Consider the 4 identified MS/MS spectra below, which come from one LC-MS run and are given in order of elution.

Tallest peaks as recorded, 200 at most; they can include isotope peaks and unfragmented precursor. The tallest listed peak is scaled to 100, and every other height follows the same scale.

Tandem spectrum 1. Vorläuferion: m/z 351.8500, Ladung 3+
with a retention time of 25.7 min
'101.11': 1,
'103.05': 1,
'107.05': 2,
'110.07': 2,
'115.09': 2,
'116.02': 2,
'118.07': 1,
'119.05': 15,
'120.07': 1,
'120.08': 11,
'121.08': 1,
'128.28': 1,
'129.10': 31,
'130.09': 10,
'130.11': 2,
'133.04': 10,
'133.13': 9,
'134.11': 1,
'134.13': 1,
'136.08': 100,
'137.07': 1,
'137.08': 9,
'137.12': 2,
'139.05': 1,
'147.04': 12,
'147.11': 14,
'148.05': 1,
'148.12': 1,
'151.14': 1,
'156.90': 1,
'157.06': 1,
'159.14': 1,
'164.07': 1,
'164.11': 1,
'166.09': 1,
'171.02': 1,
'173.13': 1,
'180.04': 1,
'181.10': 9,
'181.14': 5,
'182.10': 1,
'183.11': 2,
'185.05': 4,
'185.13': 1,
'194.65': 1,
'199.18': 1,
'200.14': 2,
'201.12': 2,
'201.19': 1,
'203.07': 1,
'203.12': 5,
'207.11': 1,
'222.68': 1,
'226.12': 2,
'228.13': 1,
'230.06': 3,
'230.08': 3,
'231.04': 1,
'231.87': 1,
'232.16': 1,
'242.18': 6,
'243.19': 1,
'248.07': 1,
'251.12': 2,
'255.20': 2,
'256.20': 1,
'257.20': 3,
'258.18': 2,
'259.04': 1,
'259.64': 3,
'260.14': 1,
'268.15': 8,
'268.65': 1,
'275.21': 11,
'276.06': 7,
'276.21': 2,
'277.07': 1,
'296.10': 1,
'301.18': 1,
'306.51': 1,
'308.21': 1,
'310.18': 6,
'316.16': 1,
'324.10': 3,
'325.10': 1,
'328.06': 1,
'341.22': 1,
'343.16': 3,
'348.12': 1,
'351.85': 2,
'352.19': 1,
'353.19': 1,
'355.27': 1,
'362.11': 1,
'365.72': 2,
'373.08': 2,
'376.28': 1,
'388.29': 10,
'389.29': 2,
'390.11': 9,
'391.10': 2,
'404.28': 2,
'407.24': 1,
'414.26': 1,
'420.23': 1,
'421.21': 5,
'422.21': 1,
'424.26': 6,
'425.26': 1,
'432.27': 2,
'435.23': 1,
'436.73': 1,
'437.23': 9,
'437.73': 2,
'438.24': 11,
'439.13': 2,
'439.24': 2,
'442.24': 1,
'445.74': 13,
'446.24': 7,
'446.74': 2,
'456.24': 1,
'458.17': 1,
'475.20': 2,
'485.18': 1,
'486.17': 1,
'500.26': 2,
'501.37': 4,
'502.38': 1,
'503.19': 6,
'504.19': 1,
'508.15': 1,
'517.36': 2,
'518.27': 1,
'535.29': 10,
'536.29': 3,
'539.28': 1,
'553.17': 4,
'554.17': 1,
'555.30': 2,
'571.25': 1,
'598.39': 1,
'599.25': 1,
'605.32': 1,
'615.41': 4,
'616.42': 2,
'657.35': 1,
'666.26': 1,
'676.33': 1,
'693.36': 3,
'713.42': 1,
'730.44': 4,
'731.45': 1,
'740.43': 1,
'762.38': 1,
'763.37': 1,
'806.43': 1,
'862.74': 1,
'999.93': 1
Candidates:
1. YC(cam)DNLLKK: very high
Cleavages seen: 7 of 7
Species: Homo sapiens
Peak annotations:
imm. K	101.11
y1-H2O	129.10
y1-NH3	130.09
y1-H2O iso1	130.11
imm. C(cam)	133.04
imm. Y	136.08
imm. Y iso1	137.08
y1	147.11
y1 iso1	148.12
y3 2+	194.65
internal NL-CO	200.14
internal NL	228.13
internal DN	230.08
internal LK	242.18
internal LK iso1	243.19
internal C(cam)D-CO	248.07
y2-H2O	257.20
y2-NH3	258.18
y2	275.21
internal C(cam)D	276.06
y2 iso1	276.21
internal C(cam)D iso1	277.07
a2	296.10
y5 2+	308.21
b2	324.10
b2 iso1	325.10
internal NLL	341.22
internal DNL	343.16
precursor 3+	351.85
precursor 3+ iso1	352.19
internal LLK	355.27
y6 2+	365.72
y3	388.29
y3 iso1	389.29
internal C(cam)DN	390.11
y7-H2O 2+	436.73
y7-NH3 2+	437.23
y7-NH3 2+ iso1	437.73
b3	439.13
y7 2+	445.74
y7 2+ iso1	446.24
y7 2+ iso2	446.74
internal DNLL	456.24
y4	501.37
y4 iso1	502.38
internal C(cam)DNL	503.19
b4	553.17
b4 iso1	554.17
y5-NH3	598.39
b5	666.26
y6-NH3	713.42
y6	730.44
y6 iso1	731.45

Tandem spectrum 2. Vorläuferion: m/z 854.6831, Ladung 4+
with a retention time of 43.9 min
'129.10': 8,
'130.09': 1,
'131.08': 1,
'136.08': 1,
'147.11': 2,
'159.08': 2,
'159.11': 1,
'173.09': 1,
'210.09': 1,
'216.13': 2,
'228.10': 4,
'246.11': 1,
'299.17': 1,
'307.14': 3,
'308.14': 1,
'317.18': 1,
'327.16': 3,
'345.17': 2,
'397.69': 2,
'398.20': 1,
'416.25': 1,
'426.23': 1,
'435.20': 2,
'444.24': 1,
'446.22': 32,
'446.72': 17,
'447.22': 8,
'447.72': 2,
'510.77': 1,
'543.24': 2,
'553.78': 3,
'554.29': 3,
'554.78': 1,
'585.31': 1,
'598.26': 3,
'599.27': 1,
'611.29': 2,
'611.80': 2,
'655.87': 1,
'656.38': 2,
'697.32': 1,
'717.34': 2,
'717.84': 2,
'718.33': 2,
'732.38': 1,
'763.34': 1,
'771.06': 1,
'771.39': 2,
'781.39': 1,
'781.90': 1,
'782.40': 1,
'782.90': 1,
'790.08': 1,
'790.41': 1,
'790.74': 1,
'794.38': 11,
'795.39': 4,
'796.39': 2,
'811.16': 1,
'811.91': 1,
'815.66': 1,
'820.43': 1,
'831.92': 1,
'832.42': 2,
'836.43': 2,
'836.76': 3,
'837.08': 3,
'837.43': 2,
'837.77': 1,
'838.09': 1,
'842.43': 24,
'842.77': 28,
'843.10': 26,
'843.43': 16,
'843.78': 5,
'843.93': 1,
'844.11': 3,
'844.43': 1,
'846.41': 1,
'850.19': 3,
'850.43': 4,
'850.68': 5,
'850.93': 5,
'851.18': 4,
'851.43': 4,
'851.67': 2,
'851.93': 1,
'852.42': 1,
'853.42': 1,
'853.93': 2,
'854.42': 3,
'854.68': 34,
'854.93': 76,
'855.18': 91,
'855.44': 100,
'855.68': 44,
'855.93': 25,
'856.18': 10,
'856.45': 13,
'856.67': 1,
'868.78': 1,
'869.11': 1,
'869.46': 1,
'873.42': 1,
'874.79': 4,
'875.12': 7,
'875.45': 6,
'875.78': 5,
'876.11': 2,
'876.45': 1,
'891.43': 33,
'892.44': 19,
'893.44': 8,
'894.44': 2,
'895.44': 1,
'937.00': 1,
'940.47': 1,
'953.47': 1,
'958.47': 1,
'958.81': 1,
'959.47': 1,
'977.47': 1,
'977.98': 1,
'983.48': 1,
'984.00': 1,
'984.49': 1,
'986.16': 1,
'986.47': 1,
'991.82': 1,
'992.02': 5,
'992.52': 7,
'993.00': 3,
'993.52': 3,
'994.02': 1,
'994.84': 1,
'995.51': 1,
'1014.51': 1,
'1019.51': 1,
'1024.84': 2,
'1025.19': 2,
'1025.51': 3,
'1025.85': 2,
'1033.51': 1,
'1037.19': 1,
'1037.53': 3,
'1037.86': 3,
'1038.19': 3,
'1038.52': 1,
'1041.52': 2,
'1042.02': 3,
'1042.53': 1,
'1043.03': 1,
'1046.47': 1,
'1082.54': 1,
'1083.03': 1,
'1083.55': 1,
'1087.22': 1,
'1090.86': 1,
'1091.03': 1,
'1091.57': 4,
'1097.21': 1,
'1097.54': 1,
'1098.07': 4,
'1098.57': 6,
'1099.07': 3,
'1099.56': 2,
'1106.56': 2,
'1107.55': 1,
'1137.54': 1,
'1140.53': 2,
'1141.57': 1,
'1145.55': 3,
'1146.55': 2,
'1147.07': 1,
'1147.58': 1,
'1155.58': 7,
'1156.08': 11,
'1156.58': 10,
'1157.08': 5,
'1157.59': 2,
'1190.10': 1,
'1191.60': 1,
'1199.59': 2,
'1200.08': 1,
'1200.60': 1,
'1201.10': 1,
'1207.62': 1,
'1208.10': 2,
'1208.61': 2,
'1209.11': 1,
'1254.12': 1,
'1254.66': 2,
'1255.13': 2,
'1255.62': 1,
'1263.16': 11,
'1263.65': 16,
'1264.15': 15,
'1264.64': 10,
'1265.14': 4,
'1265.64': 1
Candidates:
1. ASSVVVSGTPIRRPMGQMKPDDSKPPVYGAC(cam)K: very high
Cleavages seen: 18 of 31
Species: Homo sapiens
Peak annotations:
y1-H2O	129.10
y1-NH3	130.09
a2	131.08
imm. Y	136.08
y1	147.11
b2	159.08
internal SK	216.13
b3-H2O	228.10
b3	246.11
y2	307.14
y2 iso1	308.14
a4	317.18
b4-H2O	327.16
b4	345.17
y7 2+	397.69
y7 2+ iso1	398.20
a5	416.25
b5-H2O	426.23
y4	435.20
b5	444.24
y8 2+	446.22
y8 2+ iso1	446.72
y8 2+ iso2	447.22
y8 2+ iso3	447.72
internal PDDSK	543.24
y10 2+	553.78
y10 2+ iso1	554.29
y10 2+ iso2	554.78
y5	598.26
y5 iso1	599.27
y11 2+	611.29
y11 2+ iso1	611.80
b13 2+	655.87
y6	697.32
y13 2+	717.34
y13 2+ iso1	717.84
b21 3+	732.38
y14 2+	781.39
y7	794.38
y7 iso1	795.39
y7 iso2	796.39
b24 3+	842.43
b24 3+ iso1	842.77
b24 3+ iso2	843.10
b24 3+ iso3	843.43
y22 3+	844.43
precursor-NH3 4+	850.43
precursor-NH3 4+ iso1	850.68
precursor-NH3 4+ iso2	850.93
precursor-NH3 4+ iso3	851.18
precursor 4+	854.68
precursor 4+ iso1	854.93
precursor 4+ iso2	855.18
precursor 4+ iso3	855.44
b25 3+	874.79
b25 3+ iso1	875.12
b25 3+ iso2	875.45
b25 3+ iso3	875.78
y8	891.43
y8 iso1	892.44
y8 iso2	893.44
y8 iso3	894.44
y26 3+	958.47
b30 3+	1037.19
b21 2+	1098.07
b21 2+ iso1	1098.57
y10	1106.56
b22-NH3 2+	1147.07
b22-NH3 2+ iso1	1147.58
b22 2+	1155.58
b22 2+ iso1	1156.08
b22 2+ iso2	1156.58
b22 2+ iso3	1157.08
b24 2+	1263.16
b24 2+ iso1	1263.65
b24 2+ iso2	1264.15
b24 2+ iso3	1264.64

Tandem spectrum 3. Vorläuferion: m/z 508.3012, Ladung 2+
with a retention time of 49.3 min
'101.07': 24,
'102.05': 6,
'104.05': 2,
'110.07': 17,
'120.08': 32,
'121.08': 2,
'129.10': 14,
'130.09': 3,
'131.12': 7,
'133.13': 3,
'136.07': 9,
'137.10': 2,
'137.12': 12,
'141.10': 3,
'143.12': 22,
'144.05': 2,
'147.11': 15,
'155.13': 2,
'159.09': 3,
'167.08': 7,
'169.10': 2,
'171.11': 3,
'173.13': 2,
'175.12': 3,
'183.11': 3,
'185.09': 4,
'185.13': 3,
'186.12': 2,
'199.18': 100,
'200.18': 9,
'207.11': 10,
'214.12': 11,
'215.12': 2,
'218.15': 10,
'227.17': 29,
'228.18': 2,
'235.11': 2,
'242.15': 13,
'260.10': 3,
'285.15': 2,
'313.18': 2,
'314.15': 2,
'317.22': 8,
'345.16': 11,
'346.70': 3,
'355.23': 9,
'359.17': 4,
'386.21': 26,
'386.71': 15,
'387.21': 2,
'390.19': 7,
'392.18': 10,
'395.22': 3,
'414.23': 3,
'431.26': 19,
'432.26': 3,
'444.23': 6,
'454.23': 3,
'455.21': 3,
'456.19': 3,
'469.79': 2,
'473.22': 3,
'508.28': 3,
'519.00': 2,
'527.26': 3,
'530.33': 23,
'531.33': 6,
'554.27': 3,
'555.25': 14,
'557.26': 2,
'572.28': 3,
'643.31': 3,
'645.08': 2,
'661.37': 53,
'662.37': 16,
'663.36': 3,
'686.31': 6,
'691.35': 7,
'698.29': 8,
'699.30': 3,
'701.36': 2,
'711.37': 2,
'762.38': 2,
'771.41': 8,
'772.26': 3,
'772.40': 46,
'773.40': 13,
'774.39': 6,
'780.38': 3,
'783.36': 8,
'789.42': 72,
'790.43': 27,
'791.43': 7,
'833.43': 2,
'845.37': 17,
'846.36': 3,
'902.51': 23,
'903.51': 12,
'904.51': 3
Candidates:
1. ILQMVNVAK: very high
Cleavages seen: 8 of 8
Species: Homo sapiens
Peak annotations:
imm. Q	101.07
imm. M	104.05
y1-H2O	129.10
y1-NH3	130.09
internal VA-CO	143.12
y1	147.11
internal VA	171.11
internal VN-CO	186.12
a2	199.18
a2 iso1	200.18
internal VN	214.12
y2	218.15
b2	227.17
b2 iso1	228.18
internal LQ	242.15
internal QM	260.10
internal NVA	285.15
internal VNV	313.18
y3	317.22
internal MVN	345.16
b3	355.23
internal QMV	359.17
y7 2+	395.22
y4-NH3	414.23
y4	431.26
y4 iso1	432.26
internal MVNV	444.23
internal QMVN	473.22
y5	530.33
y5 iso1	531.33
y6	661.37
y6 iso1	662.37
y7-NH3	772.40
y7-NH3 iso1	773.40
y7	789.42
y7 iso1	790.43
y7 iso2	791.43
y8	902.51
y8 iso1	903.51

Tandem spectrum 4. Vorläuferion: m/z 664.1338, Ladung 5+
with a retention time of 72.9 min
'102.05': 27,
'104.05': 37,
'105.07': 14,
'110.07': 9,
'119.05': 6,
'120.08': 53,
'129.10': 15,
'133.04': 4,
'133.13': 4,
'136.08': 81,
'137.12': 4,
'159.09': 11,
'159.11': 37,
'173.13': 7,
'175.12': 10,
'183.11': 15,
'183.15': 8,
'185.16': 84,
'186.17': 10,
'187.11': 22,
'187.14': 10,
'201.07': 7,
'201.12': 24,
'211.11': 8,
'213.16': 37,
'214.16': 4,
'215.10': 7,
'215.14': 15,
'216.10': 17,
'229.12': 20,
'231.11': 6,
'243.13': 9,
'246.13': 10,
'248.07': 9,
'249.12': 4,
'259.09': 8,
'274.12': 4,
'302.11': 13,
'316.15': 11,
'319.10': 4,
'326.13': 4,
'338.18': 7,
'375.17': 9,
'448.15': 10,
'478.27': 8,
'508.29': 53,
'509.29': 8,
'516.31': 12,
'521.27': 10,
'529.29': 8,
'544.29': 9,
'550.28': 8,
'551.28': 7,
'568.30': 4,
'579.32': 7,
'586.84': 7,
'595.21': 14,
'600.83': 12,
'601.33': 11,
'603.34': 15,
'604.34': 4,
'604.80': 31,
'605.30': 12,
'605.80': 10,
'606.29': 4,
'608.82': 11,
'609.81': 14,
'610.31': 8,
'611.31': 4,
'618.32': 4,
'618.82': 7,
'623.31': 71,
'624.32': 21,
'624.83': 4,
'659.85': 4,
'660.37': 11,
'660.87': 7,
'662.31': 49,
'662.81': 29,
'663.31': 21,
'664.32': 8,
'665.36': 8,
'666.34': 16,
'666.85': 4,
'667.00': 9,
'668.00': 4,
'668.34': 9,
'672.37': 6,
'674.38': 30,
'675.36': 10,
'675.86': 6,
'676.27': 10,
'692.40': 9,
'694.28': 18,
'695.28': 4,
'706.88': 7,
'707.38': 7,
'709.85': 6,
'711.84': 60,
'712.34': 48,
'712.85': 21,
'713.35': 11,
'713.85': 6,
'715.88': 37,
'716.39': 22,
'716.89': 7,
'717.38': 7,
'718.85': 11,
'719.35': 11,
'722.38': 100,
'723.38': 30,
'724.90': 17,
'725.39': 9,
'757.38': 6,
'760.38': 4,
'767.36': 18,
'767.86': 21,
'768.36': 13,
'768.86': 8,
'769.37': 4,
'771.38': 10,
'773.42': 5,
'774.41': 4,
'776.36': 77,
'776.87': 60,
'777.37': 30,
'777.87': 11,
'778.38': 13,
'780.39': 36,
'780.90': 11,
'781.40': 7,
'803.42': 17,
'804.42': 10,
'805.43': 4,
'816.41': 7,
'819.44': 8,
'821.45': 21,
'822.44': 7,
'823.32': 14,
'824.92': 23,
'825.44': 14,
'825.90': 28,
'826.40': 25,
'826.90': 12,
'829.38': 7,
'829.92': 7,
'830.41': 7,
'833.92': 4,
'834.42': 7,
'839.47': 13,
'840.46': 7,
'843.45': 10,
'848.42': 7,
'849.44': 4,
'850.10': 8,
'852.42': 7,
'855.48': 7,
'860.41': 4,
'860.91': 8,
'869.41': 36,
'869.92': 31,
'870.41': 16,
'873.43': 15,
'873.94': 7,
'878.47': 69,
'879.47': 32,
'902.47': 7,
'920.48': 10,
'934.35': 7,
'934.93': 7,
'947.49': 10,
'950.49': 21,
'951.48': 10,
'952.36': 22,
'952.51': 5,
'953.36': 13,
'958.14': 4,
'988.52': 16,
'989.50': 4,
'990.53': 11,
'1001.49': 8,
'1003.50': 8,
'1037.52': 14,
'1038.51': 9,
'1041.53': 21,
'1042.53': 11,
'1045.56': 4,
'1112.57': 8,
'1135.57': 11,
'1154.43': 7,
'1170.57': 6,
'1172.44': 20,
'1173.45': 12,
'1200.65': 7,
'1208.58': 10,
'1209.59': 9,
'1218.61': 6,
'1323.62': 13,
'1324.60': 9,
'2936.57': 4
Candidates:
1. LVSQTGPVHAPIFTMSVEVDGNSFEASGPSKK: very high
Cleavages seen: 18 of 31
Species: Homo sapiens
Peak annotations:
imm. E	102.05
imm. M	104.05
imm. H	110.07
imm. F	120.08
y1-H2O	129.10
internal VS-CO	159.11
a2	185.16
a2 iso1	186.17
internal VS	187.11
internal VE-CO	201.12
internal VE-H2O	211.11
b2	213.16
b2 iso1	214.16
internal VD	215.10
internal SQ	216.10
internal VE	229.12
internal FT-H2O	231.11
internal FT	249.12
internal SVE	316.15
y5	516.31
b5	529.29
b11 2+	544.29
b6-H2O	568.30
b12 2+	600.83
y6	603.34
y12 2+	604.80
y12 2+ iso1	605.30
y12 2+ iso2	605.80
y13 2+	662.31
y13 2+ iso1	662.81
y13 2+ iso2	663.31
b7-NH3	666.34
y7	674.38
y14 2+	711.84
y14 2+ iso1	712.34
y14 2+ iso2	712.85
y14 2+ iso3	713.35
b14-H2O 2+	715.88
b14 2+	724.90
b14 2+ iso1	725.39
y15-H2O 2+	767.36
y15-NH3 2+	767.86
y15-NH3 2+ iso1	768.36
y15-NH3 2+ iso2	768.86
y15-NH3 2+ iso3	769.37
y15 2+	776.36
y15 2+ iso1	776.87
y15 2+ iso2	777.37
y15 2+ iso3	777.87
y8	803.42
b16-H2O 2+	824.92
y16 2+	825.90
b16 2+	833.92
y17-H2O 2+	860.41
y17-NH3 2+	860.91
y17 2+	869.41
y17 2+ iso1	869.92
y17 2+ iso2	870.41
b9-NH3	902.47
y18 2+	934.93
y9	950.49
b19-H2O 2+	988.52
b10	990.53
y10	1037.52
b12	1200.65
y12	1208.58
y12 iso1	1209.59
y13	1323.62

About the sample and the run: Origin (species): Homo sapiens. Sample conditions: extract: whole proteome; method: triplex SILAC (light/medium/heavy), basic reversed-phase fractionation, Q Exactive; silac mix: light lenalidomide 1 uM, medium lenalidomide 10 uM, heavy DMSO; fraction: 21. Enzymatic digestion was performed using trypsin. Fragmentation used: HCD.